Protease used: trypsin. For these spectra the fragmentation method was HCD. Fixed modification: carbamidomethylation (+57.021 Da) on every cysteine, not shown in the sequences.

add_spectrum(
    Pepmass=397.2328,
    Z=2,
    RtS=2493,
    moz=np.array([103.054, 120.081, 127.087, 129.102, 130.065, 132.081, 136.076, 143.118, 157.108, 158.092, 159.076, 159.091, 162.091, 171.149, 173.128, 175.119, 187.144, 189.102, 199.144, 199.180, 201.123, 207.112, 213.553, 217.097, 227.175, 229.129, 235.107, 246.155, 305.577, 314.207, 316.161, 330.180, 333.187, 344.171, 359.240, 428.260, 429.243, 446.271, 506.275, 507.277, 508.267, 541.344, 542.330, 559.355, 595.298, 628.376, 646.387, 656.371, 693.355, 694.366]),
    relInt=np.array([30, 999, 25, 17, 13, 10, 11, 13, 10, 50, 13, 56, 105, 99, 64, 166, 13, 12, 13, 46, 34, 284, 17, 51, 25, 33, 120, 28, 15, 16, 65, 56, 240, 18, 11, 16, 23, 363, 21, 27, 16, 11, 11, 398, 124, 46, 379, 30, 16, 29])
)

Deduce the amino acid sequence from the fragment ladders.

The precursor appears at m/z 397.2328 with charge 2+; its neutral mass is 792.451 Da.

Here is the y series, read from the C-terminus and starting from water plus a proton (19.018):
y1 175.119: +156.101 = R
y2 246.155: +71.036 = A
y3 333.187: +87.032 = S
y4 446.271: +113.084 = L/I
y5 559.355: +113.084 = L/I
y6 646.387: +87.032 = S
What remains between the final y ion and the whole peptide (MH+)? 147.07 = F

The matched sequence, FSLLSAR, has a theoretical mass of 792.449 Da. The masses do not tell L from I, so that choice is not read from the ladders.

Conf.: confident
What each peak is: 120.08 is immonium F; 157.11 is y1-18; 158.09 is y1-17; 159.08 is internal-SA; 173.13 is internal-SL-28; 175.12 is y1; 199.18 is internal-LL-28; 201.12 is internal-SL; 207.11 is a2; 217.10 is b2-18; 227.18 is internal-LL; 229.13 is y2-17; 235.11 is b2; 246.16 is y2; 314.21 is internal-SLL; 316.16 is y3-17; 330.18 is b3-18; 333.19 is y3; 428.26 is y4-18; 429.24 is y4-17; 446.27 is y4; 541.34 is y5-18; 542.33 is y5-17; 559.36 is y5; 628.38 is y6-18; 646.39 is y6